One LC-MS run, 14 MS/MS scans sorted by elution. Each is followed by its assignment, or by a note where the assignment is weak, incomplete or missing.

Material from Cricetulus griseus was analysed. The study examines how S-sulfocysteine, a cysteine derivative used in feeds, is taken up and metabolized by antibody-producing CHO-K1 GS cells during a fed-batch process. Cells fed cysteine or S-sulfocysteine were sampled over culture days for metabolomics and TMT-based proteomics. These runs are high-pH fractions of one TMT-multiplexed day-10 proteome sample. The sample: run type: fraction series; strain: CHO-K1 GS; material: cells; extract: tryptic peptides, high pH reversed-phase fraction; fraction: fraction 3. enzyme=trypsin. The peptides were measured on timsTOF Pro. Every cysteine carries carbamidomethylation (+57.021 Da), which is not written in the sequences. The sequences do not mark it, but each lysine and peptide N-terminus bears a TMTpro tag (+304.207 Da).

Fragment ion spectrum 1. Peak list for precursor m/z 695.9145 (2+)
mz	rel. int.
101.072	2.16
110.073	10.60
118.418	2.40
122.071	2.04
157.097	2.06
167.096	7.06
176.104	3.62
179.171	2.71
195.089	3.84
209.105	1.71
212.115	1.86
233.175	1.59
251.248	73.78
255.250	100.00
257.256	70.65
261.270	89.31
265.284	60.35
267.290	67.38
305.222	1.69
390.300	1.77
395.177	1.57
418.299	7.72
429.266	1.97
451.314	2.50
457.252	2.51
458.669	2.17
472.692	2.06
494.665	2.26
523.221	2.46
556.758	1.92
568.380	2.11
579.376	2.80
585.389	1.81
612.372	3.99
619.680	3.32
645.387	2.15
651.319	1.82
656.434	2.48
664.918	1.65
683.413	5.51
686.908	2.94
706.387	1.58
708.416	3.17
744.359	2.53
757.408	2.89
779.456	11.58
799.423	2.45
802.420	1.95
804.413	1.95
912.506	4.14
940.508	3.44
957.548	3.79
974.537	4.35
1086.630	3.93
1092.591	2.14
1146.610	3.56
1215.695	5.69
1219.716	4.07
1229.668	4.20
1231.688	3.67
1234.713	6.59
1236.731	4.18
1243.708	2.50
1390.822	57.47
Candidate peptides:
  LGHAEQK, good
Fragment assignments: 110.07 imm. H | 390.30 a1 | 418.30 b1 | 451.31 y1 | 579.38 y2 | 612.37 b3 | 683.41 b4 | 686.91 prec-H2O(2+) | 708.42 y3 | 779.46 y4 | 940.51 b6 | 1390.82 prec

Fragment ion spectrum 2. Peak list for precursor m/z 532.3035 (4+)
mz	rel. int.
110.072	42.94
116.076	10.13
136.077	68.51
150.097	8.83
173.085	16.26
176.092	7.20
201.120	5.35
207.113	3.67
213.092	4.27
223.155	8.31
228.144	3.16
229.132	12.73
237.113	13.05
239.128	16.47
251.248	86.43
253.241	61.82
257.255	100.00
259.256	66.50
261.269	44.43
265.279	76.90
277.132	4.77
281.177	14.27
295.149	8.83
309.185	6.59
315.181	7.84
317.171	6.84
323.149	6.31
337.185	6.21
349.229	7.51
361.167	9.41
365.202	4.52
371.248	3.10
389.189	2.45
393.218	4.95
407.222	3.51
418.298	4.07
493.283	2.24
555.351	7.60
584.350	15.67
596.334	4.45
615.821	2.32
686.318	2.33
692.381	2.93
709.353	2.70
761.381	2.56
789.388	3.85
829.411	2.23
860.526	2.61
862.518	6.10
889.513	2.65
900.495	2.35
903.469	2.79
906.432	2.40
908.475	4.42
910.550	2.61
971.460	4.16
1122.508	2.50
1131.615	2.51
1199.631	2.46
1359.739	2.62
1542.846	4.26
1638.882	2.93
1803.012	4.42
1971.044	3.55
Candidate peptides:
  GAYQDRDKPAQIR, tentative
Fragment assignments: 136.08 imm. Y | 584.35 y5 | 596.33 b3 | 1542.85 b8

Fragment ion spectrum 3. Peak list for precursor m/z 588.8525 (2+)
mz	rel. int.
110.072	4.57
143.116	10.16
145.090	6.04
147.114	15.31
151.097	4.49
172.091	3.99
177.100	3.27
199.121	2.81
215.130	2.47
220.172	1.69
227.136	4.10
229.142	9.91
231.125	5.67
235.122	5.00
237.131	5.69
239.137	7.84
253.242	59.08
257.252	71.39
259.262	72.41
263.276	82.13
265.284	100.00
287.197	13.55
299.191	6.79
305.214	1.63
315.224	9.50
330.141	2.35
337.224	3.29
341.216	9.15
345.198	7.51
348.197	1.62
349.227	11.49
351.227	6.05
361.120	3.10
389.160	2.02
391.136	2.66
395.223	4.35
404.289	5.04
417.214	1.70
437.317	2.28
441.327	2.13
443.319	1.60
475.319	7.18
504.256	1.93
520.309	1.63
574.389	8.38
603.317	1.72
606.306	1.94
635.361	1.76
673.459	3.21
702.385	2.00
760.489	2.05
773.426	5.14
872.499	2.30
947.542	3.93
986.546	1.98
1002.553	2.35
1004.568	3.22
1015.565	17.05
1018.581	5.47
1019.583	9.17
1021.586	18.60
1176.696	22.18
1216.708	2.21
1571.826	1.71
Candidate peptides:
  VAVVSQNR, good
Fragment assignments: 305.21 intact tag | 404.29 b1 | 417.21 y3 | 475.32 b2 | 504.26 y4 | 574.39 b3 | 603.32 y5 | 673.46 b4 | 702.39 y6 | 760.49 b5 | 773.43 y7 | 1176.70 prec

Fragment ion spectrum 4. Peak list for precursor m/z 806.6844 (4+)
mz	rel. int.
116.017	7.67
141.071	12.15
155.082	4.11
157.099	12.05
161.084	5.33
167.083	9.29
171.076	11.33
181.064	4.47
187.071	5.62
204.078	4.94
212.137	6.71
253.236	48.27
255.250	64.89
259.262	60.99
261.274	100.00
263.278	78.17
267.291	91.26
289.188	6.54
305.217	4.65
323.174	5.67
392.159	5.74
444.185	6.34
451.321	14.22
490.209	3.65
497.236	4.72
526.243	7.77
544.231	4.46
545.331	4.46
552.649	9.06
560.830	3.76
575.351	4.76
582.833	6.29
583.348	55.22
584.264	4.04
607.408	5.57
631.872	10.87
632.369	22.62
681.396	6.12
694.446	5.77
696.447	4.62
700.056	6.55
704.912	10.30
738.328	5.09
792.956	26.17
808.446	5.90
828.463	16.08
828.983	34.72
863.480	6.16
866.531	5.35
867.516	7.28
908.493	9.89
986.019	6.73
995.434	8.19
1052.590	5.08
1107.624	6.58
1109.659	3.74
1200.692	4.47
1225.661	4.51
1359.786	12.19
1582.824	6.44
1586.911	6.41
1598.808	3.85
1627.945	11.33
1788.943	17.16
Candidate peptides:
  KGEQGGPPPQACPSTAGEATSGVK, good
Fragment assignments: 305.22 intact tag | 451.32 y1 | 583.35 b6(2+) | 607.41 y3 | 631.87 b7(2+) | 694.45 y4 | 792.96 b10(2+) | 828.46 b11(2+) | 866.53 y6 | 908.49 b12(2+) | 1052.59 y8 | 1359.79 b8

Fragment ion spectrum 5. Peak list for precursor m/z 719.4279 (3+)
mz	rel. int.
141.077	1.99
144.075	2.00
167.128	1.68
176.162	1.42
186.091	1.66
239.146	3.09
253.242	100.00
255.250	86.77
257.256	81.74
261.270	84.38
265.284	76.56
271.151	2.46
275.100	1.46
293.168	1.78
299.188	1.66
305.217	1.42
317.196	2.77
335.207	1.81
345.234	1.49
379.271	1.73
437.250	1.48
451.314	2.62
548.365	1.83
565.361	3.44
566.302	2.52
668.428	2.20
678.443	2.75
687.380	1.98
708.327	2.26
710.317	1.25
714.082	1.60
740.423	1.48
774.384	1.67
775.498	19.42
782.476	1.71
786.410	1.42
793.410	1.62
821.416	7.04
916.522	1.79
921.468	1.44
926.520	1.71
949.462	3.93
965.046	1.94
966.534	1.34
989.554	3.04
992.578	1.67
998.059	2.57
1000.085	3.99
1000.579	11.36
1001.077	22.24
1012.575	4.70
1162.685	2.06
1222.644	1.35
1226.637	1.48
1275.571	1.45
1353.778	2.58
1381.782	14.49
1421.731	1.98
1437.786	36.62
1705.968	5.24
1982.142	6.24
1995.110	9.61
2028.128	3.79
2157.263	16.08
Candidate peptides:
  CENIQKPLNK, good
Fragment assignments: 437.25 a1 | 451.31 y1 | 565.36 y2 | 566.30 a2 | 668.43 y6(2+) | 678.44 y3 | 708.33 b3 | 775.50 y4 | 821.42 b4 | 921.47 a5 | 949.46 b5 | 1353.78 a6 | 1381.78 b6 | 1705.97 b9

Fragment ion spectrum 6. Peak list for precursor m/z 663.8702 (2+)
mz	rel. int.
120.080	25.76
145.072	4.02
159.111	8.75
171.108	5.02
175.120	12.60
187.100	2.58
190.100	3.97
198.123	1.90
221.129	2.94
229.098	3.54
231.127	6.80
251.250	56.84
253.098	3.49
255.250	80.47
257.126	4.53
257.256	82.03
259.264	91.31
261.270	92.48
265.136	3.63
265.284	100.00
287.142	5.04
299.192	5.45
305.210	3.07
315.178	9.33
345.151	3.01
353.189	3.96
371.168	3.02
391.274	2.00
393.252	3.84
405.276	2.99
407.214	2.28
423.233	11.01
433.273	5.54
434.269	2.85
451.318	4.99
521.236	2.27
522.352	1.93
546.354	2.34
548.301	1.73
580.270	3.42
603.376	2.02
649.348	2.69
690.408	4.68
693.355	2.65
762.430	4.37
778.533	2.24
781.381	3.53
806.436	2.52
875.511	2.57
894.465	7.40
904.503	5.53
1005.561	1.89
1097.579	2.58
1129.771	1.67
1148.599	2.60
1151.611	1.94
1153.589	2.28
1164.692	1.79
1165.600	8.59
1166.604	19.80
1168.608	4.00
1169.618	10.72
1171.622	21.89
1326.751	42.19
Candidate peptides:
  QIGSVDTFR, good
Fragment assignments: 120.08 imm. F | 175.12 y1 | 405.28 a1 | 423.23 y3 | 433.27 b1 | 521.24 y4-NH3 | 546.35 b2 | 603.38 b3 | 690.41 b4 | 781.38 y7 | 894.47 y8 | 904.50 b6

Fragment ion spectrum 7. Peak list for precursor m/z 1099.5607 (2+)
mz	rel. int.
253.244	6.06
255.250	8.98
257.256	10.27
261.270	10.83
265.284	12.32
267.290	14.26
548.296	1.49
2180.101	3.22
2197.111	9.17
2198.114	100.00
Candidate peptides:
  GADGVCLNWGGGPSDK, tentative
Fragment assignments: 548.30 b3 | 2198.11 prec

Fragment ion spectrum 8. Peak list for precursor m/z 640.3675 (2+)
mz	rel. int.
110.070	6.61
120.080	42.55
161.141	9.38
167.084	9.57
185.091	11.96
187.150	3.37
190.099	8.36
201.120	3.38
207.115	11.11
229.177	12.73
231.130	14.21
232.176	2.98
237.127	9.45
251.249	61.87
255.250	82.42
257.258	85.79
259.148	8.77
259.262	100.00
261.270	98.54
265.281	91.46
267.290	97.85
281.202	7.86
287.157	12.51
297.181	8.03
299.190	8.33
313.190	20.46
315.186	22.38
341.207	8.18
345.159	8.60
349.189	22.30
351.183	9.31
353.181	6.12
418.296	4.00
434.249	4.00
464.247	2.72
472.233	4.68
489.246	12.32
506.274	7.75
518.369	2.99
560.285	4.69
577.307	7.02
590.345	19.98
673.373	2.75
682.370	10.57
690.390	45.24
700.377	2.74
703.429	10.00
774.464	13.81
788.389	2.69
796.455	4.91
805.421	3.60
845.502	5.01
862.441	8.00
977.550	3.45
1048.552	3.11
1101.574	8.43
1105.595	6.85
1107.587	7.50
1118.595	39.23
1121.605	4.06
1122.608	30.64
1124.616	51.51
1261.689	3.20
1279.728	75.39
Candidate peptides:
  LGDLAPSFR, good
Fragment assignments: 120.08 imm. F | 418.30 b1 | 489.25 y4-NH3 | 506.27 y4 | 560.29 y5-NH3 | 577.31 y5 | 590.35 b3 | 673.37 y6-NH3 | 690.39 y6 | 703.43 b4 | 774.46 b5 | 788.39 y7-NH3 | 805.42 y7 | 862.44 y8 | 1279.73 prec

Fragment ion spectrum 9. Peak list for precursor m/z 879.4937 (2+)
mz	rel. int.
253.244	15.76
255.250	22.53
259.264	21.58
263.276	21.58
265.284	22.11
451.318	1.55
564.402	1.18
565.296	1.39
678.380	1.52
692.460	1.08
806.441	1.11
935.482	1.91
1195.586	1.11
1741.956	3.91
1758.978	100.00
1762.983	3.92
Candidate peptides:
  MELQEMQLK, tentative
  MEIQEMQLK, speculative
Fragment assignments, taking the likeliest candidate: 451.32 y1 | 564.40 y2 | 565.30 b2 | 678.38 b3 | 692.46 y3 | 806.44 b4 | 935.48 b5

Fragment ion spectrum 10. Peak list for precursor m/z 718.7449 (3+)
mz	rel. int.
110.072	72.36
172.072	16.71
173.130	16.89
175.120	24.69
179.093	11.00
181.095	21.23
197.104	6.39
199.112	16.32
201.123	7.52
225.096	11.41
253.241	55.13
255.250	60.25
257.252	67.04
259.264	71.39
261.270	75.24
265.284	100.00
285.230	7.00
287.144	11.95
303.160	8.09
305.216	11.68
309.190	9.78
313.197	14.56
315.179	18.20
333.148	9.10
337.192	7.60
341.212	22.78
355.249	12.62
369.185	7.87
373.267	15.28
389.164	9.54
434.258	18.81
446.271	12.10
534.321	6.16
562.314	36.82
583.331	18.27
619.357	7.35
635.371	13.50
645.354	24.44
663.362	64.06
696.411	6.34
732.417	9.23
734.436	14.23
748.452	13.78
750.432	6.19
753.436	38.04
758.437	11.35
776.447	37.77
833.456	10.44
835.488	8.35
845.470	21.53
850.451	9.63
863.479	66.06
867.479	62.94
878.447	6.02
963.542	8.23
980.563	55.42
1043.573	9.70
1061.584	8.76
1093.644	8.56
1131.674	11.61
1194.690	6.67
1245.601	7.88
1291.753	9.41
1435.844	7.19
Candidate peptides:
  EQTLSPTIINGLHSIAR, firm
Fragment assignments: 110.07 imm. H | 172.07 internal NG | 173.13 internal LS-CO | 175.12 y1 | 197.10 internal HS-CO | 201.12 internal LS | 225.10 internal HS | 305.22 intact tag | 434.26 b1 | 446.27 y4 | 534.32 a2 | 562.31 b2 | 583.33 y5 | 635.37 a3 | 645.35 b3-H2O | 663.36 b3 | 696.41 y6 | 748.45 a4 | 753.44 y7 | 758.44 b4-H2O | 776.45 b4 | 835.49 a5 | 845.47 b5-H2O | 850.45 y8-NH3 | 863.48 b5 | 867.48 y8 | 963.54 y9-NH3 | 980.56 y9 | 1043.57 b7-H2O | 1061.58 b7 | 1093.64 y10 | 1194.69 y11 | 1291.75 y12

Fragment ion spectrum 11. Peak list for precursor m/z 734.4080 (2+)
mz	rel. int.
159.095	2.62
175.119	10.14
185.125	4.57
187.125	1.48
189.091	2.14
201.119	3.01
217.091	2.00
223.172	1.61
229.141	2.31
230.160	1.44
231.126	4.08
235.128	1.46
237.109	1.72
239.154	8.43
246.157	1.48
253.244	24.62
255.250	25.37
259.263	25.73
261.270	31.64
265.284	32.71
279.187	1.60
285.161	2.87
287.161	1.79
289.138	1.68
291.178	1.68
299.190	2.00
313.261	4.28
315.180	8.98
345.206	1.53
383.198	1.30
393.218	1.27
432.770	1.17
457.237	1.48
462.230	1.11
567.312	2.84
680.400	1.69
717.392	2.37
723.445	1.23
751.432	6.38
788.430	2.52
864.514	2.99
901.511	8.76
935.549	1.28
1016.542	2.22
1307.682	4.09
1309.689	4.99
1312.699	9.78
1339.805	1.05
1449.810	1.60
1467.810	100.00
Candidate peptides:
  FDLALAASEAR, good
Fragment assignments: 175.12 y1 | 246.16 y2 | 462.23 y4 | 567.31 b2 | 680.40 b3 | 717.39 y7 | 751.43 b4 | 788.43 y8 | 864.51 b5 | 901.51 y9 | 935.55 b6 | 1016.54 y10 | 1467.81 prec

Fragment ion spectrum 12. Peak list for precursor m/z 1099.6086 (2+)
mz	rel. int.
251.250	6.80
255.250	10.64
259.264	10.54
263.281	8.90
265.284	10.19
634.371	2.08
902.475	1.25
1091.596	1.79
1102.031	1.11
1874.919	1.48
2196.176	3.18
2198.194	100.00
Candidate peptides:
  SLEPGTPQWANYVK, tentative
Fragment assignments: 634.37 b3

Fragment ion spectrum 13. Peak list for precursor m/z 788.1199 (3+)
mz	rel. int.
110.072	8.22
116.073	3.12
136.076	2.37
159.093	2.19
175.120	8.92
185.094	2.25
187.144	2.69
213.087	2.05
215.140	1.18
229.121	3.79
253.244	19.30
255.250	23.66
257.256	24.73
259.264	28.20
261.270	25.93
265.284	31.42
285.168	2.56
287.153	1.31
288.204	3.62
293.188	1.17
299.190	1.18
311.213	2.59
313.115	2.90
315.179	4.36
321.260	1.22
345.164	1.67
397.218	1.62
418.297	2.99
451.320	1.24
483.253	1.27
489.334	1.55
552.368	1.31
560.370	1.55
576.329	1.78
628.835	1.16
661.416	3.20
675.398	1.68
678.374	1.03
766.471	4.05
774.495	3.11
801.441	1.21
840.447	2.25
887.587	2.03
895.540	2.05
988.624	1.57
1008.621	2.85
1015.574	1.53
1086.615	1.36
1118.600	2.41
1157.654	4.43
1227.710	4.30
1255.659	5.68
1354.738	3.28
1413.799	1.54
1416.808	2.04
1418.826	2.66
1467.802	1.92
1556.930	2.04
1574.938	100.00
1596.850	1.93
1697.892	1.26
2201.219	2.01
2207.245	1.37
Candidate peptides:
  GDVVLQSDHVIETLTK, good
Fragment assignments: 110.07 imm. H | 451.32 y1 | 552.37 y2 | 576.33 b3 | 675.40 b4 | 840.45 b13-H2O(2+) | 895.54 y5 | 1008.62 y6 | 1118.60 b8 | 1227.71 y8-NH3 | 1255.66 b9 | 1354.74 b10 | 1467.80 b11 | 1596.85 b12 | 1697.89 b13
Looks chimeric with: IAATILTSPDLR/2 at m/z 787.97, with 175.12 y1 | 288.20 y2 | 489.33 b2 | 560.37 b3 | 661.42 b4 | 801.44 y7 | 887.59 b6 | 1015.57 y9 | 1086.62 y10 | 1157.65 y11

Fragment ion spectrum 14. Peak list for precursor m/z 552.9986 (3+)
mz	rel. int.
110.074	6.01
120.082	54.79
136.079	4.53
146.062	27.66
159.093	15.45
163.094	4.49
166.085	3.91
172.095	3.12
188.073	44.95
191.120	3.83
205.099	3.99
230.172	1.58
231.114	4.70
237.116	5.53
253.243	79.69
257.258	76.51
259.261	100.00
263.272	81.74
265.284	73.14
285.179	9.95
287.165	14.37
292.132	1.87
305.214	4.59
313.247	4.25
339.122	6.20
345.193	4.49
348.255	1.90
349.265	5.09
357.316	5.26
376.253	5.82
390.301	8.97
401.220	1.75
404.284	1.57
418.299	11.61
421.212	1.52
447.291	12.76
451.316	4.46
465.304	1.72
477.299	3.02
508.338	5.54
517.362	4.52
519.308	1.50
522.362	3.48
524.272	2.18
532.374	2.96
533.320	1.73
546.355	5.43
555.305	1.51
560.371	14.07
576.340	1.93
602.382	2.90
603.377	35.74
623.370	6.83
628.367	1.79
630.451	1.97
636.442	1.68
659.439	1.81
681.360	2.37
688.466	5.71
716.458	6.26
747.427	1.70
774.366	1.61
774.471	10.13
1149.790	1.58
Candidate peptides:
  AALVDFLDGK, good
Fragment assignments: 120.08 imm. F | 305.21 intact tag | 348.26 a1 | 376.25 b1 | 447.29 b2 | 451.32 y1 | 508.34 y2 | 532.37 a3 | 560.37 b3 | 623.37 y3 | 659.44 b4 | 774.47 b5